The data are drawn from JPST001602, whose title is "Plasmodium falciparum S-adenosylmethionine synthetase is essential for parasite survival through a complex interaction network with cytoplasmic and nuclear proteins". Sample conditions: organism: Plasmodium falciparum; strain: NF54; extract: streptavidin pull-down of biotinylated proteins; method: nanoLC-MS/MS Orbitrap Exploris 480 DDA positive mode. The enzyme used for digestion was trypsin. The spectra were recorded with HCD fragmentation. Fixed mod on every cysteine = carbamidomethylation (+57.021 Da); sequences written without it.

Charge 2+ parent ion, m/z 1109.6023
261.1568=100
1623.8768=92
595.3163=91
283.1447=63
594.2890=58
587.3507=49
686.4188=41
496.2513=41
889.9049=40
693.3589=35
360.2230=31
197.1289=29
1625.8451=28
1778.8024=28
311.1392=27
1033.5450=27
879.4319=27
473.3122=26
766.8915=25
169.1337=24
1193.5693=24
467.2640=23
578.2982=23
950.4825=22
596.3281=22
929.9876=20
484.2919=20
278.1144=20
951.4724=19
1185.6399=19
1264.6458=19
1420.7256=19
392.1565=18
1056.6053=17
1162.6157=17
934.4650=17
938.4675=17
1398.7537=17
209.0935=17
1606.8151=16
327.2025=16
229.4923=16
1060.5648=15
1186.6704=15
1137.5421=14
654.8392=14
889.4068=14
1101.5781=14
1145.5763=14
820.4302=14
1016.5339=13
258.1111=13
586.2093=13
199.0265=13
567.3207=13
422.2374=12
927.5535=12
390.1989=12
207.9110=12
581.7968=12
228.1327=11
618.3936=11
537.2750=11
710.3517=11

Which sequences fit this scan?
VPVGNQPQNVEEQIVNLVNK 0.98

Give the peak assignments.
- 169.1337: a2
- 197.1289: b2
- 228.1327: internal-NL
- 261.1568: y2
- 327.2025: internal-IVN
- 360.2230: y3
- 467.2640: b5
- 473.3122: y4
- 496.2513: internal-PVGNQ
- 567.3207: a6
- 578.2982: b6-NH3
- 587.3507: y5
- 595.3163: b6
- 686.4188: y6
- 820.4302: b8
- 927.5535: y8
- 934.4650: b9
- 1016.5339: b10-NH3
- 1033.5450: b10
- 1056.6053: y9
- 1145.5763: b11-NH3
- 1185.6399: y10
- 1398.7537: y12
- 1606.8151: y14-NH3
- 1623.8768: y14

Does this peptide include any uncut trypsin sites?
No missed cleavages.

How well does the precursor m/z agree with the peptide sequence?
Calc. m/z 1109.5949, error +6.6 ppm.

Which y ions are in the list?
y2, y3, y4, y5, y6, y8, y9, y10, y12 and y14.

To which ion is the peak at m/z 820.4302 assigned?
The peak at m/z 820.4302 is b8: the first 8 residues (VPVGNQPQ), charge 1+.